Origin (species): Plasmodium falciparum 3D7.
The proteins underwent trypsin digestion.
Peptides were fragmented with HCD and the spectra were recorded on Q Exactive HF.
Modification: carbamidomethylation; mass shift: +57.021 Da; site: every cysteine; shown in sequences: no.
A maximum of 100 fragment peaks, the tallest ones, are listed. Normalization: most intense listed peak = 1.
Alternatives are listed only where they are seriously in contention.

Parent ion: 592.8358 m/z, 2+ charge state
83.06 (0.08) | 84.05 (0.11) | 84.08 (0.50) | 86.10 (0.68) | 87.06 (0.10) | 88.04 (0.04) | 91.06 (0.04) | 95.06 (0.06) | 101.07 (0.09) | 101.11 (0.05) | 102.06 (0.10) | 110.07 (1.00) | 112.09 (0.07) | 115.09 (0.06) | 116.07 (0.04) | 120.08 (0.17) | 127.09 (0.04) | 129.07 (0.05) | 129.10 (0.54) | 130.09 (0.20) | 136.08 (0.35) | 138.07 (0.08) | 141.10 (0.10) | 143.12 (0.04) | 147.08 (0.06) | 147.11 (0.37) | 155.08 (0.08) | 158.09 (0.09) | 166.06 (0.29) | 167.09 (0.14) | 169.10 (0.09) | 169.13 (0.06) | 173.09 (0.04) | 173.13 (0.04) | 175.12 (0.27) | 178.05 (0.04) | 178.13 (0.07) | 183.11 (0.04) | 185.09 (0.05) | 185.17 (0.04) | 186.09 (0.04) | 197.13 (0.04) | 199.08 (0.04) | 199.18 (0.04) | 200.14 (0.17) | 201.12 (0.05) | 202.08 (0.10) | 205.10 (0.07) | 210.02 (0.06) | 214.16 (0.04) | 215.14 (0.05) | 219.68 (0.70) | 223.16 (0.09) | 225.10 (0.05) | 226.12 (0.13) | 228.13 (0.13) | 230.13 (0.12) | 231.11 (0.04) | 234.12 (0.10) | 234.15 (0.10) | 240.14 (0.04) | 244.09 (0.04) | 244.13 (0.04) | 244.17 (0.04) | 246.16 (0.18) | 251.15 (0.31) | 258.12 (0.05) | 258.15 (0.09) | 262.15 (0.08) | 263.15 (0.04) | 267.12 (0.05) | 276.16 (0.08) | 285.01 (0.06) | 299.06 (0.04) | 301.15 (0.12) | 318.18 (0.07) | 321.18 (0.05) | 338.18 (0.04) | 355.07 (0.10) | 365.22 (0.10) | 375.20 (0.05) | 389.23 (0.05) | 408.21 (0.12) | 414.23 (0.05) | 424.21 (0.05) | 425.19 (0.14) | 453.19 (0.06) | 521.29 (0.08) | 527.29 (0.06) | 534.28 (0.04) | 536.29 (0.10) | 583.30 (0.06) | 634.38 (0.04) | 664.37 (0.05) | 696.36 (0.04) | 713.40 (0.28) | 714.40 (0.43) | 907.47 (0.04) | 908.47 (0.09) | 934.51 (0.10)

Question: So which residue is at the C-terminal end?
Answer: Lysine, K.

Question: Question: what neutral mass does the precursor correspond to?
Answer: That works out to 1183.657 Da: (m/z − 1.00728) × 2.

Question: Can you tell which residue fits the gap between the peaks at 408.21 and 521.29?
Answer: The spacing of 113.08 matches leucine or isoleucine (L/I), whose residue mass is 113.08.

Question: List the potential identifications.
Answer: IHSNVLLSSSK
Est. probability: 0.99

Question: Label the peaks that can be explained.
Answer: 84.08 is immonium K-NH3; 86.10 is immonium L/I; 87.06 is immonium N; 101.11 is immonium K; 110.07 is immonium H; 129.10 is y1-H2O; 130.09 is y1-NH3; 147.11 is y1; 223.16 is a2; 234.15 is y2; 251.15 is b2; 276.16 is b5++; 301.15 is int. SNV; 321.18 is y3; 338.18 is b3; 389.23 is b7++; 408.21 is y4; 414.23 is int. SNVL; 521.29 is y5; 527.29 is y10-H2O++; 536.29 is y10++; 634.38 is y6; 934.51 is y9

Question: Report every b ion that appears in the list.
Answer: b2, b3, b5 and b7.

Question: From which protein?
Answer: 3'-5' exonuclease domain-containing protein (PF3D7_0727900, Q8IBH8), residues 801 to 811.